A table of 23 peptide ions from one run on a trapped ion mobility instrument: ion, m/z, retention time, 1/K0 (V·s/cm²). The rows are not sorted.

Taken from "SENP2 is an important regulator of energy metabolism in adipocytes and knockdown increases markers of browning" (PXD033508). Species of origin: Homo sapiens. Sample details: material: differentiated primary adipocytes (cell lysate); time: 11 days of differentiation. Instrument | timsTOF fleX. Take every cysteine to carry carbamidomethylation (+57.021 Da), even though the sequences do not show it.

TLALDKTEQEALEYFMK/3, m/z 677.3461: 71.2 min, 1/K0 0.906
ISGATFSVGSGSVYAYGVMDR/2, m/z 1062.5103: 50.5 min, 1/K0 1.176
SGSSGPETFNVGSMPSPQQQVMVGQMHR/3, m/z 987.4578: 39.5 min, 1/K0 0.973
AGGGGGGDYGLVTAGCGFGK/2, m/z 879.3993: 31.8 min, 1/K0 1.056
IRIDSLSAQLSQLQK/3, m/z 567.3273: 44.2 min, 1/K0 0.768
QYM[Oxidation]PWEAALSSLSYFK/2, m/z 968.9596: 79.5 min, 1/K0 1.144
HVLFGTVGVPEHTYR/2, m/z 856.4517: 25.1 min, 1/K0 1.079
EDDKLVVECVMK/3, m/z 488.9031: 26.7 min, 1/K0 0.814
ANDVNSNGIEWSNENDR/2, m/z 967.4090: 19.0 min, 1/K0 1.060
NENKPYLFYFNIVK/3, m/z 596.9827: 57.7 min, 1/K0 0.839
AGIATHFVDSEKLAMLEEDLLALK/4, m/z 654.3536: 78.3 min, 1/K0 0.883
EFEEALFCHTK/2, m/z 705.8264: 29.5 min, 1/K0 0.993
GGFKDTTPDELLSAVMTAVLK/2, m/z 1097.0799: 80.4 min, 1/K0 1.239
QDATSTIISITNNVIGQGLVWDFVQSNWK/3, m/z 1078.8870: 81.1 min, 1/K0 1.075
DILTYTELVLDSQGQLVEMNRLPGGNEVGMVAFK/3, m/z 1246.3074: 79.9 min, 1/K0 1.144
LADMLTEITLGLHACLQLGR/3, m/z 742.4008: 79.5 min, 1/K0 0.963
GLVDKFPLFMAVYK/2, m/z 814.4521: 69.7 min, 1/K0 1.037
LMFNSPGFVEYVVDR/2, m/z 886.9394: 69.1 min, 1/K0 1.064
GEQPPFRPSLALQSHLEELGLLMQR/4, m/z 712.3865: 70.5 min, 1/K0 0.913
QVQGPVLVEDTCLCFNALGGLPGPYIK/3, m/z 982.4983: 77.7 min, 1/K0 1.037
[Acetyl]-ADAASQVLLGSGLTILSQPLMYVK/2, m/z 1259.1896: 81.3 min, 1/K0 1.500
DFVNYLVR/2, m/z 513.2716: 46.6 min, 1/K0 0.837
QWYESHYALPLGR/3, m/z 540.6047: 38.5 min, 1/K0 0.866